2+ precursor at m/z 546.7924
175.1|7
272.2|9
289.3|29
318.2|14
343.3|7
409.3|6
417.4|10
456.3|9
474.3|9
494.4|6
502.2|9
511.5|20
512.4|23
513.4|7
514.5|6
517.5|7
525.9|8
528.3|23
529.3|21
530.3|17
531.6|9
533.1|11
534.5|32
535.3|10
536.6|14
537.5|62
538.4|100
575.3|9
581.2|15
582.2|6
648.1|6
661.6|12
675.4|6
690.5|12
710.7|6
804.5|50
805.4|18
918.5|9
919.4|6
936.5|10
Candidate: RIIEYENR
Confidence: 99%
Modified residues: none
Calculated monoisotopic mass: 1091.5724 Da
Error: -1.9 ppm
Share of listed intensity explained: 37%
Backbone bonds with an ion: 5 of 7
Precursor neutral mass: 1091.570 Da
Stretches of unproven order: I2-E4
Fragment ions:
m/z 175.1: y1
m/z 289.3: y2
m/z 581.2: y4
m/z 936.5: y7
m/z 512.4: b4
m/z 675.4: b5
m/z 804.5: b6
m/z 918.5: b7
m/z 272.2: y2-NH3
m/z 494.4: b4-H2O
m/z 537.5: precursor-H2O 2+
m/z 513.4: b4 M+1
m/z 582.2: y4 M+1

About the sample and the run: Organism of origin: Magallana gigas. Conditions of this sample: material: gill mitochondria; extract: phosphoprotein-enriched mitochondrial proteins. The proteins had been digested by trypsin. MS2 resolution: low (0.5 m/z tolerance).